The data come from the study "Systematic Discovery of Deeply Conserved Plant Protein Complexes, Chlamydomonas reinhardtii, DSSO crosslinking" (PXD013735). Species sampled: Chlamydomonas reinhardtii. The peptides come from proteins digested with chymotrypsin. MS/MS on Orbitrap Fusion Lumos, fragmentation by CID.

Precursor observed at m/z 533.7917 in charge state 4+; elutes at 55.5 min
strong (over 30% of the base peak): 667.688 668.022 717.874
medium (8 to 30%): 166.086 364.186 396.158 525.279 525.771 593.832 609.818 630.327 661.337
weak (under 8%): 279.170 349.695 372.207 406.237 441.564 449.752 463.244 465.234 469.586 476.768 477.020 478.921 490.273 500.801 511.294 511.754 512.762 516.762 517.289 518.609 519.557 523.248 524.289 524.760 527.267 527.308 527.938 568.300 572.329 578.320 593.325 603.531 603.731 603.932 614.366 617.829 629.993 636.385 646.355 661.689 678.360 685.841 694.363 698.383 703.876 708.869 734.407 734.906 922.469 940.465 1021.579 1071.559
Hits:
* IRGEEIISGAQRVHDPELL | 90%
Elemental formula: C92H154N28O30
Calculated monoisotopic mass: 2131.1386 Da
Error: -0.4 ppm
Matched intensity: 31%
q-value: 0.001
Protein match: aspartate--tRNA ligase (CHLRE_06g279150v5, A8J1X8)
Protein positions: 464-482
Observed mass: 2131.138 Da
Labelled peaks:
ion	m/z
y11++	617.829
b6	698.383
b6++	349.695
b7++	406.237
b8++	449.752
b17+++	629.993
b18+++	667.688
y5-H2O	568.300
b17+++ M+1	630.327
b18+++ M+1	668.022